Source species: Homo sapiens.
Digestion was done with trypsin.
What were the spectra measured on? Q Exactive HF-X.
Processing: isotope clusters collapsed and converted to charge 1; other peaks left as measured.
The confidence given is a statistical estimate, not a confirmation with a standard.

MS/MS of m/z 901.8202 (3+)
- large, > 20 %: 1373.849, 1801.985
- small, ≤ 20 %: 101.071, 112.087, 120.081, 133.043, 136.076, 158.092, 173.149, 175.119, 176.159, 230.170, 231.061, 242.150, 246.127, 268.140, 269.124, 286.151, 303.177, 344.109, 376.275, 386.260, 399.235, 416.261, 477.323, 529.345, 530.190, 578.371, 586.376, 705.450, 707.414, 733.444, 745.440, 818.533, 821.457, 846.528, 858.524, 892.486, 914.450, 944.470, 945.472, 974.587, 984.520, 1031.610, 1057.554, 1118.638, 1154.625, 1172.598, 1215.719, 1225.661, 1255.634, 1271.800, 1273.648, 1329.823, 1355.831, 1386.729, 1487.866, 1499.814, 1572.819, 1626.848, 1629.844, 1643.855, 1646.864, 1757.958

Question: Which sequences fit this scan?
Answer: IK[+229.1629]DFLQGSSC[+57.0215]IAGIYNETTK[+229.1629]
ID confidence: 0.99

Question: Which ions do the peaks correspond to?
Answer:
- 101.07: imm Q
- 120.08: imm F
- 133.04: imm C(cam)
- 136.08: imm Y
- 230.17: intact tag
- 376.28: y1
- 477.32: y2
- 578.37: y3
- 586.38: b3
- 705.45: a4
- 707.41: y4
- 733.44: b4
- 818.53: a5
- 821.46: y5
- 846.53: b5
- 974.59: b6
- 984.52: y6
- 1031.61: b7
- 1118.64: b8
- 1154.63: y8
- 1225.66: y9

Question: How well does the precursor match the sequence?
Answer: Expected m/z 901.8191; deviation +1.2 ppm.